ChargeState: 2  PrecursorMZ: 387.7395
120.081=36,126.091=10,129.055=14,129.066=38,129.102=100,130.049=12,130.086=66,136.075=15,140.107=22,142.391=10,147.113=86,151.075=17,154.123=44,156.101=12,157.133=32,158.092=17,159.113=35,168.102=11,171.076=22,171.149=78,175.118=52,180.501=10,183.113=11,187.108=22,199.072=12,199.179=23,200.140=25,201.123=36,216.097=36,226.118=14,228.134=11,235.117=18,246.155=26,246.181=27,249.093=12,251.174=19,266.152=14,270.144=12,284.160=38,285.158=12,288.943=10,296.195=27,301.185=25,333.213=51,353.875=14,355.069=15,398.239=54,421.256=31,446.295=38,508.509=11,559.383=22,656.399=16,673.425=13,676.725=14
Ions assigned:
* 129.102 = y1-H2O
* 147.113 = y1
* 130.086 = y1-NH3
* 333.213 = y3
* 446.295 = y4
* 216.097 = b2
* 246.181 = y2
* 301.185 = a3
* 559.383 = y5
* 656.399 = y6-NH3
* 673.425 = y6
* 199.072 = b2-NH3
Putative peptide: TNLLSVK - firm, 99%
Calculated mass: 773.4647 Da; Error: -0.3 ppm; Intensity explained: 34%; Bond coverage: 6 of 6

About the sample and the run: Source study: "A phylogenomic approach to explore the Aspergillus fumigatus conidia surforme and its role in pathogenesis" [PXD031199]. Recorded for this sample: material: conidial surface peptides (trypsin shaving); medium: potato dextrose agar. The peptides result from digestion with trypsin. MS/MS acquired on Q Exactive HF.